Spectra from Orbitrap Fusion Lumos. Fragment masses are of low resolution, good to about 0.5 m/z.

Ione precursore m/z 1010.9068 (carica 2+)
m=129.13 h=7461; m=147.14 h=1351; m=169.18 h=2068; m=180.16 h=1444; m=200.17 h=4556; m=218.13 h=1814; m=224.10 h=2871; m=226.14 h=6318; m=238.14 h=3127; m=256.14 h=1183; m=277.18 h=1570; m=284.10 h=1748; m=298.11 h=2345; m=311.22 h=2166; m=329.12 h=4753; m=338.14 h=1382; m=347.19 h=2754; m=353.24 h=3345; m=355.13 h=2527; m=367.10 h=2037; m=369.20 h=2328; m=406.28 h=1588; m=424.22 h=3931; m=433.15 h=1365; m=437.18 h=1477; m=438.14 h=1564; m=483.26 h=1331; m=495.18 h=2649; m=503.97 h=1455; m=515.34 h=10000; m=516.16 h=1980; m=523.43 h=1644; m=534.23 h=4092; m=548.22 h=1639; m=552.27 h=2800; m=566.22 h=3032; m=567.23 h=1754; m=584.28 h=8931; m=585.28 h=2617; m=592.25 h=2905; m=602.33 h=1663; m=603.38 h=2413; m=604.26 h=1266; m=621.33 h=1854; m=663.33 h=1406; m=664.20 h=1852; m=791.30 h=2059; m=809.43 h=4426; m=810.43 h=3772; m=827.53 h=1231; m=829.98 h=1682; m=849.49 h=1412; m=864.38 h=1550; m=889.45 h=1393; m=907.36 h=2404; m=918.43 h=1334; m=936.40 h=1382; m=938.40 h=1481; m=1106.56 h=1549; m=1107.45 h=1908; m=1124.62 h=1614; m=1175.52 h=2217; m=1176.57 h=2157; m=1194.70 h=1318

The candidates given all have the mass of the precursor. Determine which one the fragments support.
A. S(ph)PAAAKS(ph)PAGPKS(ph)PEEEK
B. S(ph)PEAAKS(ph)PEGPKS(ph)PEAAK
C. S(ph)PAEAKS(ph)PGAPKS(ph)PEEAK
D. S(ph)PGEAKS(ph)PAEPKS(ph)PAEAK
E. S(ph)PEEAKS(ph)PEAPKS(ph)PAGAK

D

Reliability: 0.99
Ion assignments: 129.13 [y1-H2O], 147.14 [y1], 200.17 [y2-H2O], 218.13 [y2], 224.10 [b3-H3PO4], 347.19 [y3], 353.24 [b4-H3PO4], 424.22 [b5-H3PO4], 433.15 [b4-H2O], 515.34 [y5], 516.16 [y5 isotope], 552.27 [b6-H3PO4], 584.28 [y6-H3PO4], 585.28 [y6-H3PO4 isotope], 621.33 [b12-H3PO4++], 664.20 [y6-H2O], 809.43 [y8-H3PO4], 907.36 [y8], 1106.56 [y11-H3PO4], 1107.45 [y10]